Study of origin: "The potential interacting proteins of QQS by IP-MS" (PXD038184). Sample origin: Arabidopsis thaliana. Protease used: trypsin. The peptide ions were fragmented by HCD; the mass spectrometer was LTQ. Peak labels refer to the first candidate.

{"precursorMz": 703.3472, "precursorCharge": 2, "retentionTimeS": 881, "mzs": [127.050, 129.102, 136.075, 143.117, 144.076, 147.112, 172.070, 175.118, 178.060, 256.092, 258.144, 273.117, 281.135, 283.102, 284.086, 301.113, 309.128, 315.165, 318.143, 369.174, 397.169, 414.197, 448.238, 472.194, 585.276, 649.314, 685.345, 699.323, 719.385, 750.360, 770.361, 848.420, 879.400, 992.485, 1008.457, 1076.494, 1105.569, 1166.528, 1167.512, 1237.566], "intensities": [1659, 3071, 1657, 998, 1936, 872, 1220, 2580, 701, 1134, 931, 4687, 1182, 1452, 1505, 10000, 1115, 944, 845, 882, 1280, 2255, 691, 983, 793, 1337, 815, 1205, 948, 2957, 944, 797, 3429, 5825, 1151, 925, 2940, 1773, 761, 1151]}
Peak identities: {"301.113": "b2", "992.485": "y9", "273.117": "a2", "879.400": "y8", "129.102": "y1-18", "750.360": "y7", "1105.569": "y10", "414.197": "b3", "144.076": "a1", "284.086": "b2-17", "283.102": "b2-18", "649.314": "y6", "397.169": "b3-17", "172.070": "b1", "258.144": "y2-18", "147.112": "y1", "448.238": "y4"}
Best match: [Carbamidomethyl]-NEILETSNTAEK
Assignment confidence: about even, 50%
Other candidates: NE[Carbamidomethyl]ILETSNTAEK, less likely, 30%; another sequence or form, less likely, 20%
Localization is not certain.